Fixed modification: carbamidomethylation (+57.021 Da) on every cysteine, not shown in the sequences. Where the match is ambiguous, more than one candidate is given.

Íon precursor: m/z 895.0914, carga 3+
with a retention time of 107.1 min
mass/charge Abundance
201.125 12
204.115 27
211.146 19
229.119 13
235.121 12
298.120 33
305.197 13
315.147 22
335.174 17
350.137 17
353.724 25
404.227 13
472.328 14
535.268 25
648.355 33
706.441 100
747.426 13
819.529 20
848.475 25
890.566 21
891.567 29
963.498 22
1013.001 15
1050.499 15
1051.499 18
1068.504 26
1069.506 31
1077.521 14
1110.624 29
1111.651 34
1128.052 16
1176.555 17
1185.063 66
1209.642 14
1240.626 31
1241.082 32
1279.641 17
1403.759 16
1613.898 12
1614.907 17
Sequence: WQNTETQERGEDVFDTVLMATGR, 0.99
Formula: C113H175N33O41S | Theoretical neutral mass: 2682.2344 Da | Precursor mass error: +6.7 ppm | Share of listed intensity explained: 37% | Bond coverage: 11 of 22 | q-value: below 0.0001 | Measured neutral mass: 2682.252 Da | Order not shown by the fragments: W1-Q2, T6-D12, V13-F14, A20-R23
Marked peaks: 404.227 (y4); 535.268 (y5); 648.355 (y6); 747.426 (y7); 848.475 (y8); 963.498 (y9); 1209.642 (y11); 1013.001 (y18(2+)); 1077.521 (y19(2+)); 1128.052 (y20(2+)); 1185.063 (y21(2+)); 315.147 (b2); 1068.504 (y19-18(2+)); 1176.555 (y21-17(2+)); 298.120 (b2-17)

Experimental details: Organism: Bombyx mori. Sample conditions: material: whole animal; time: egg, freshly laid (white); stage: egg. Cleaved with trypsin. These are HCD spectra acquired on Orbitrap Exploris 480.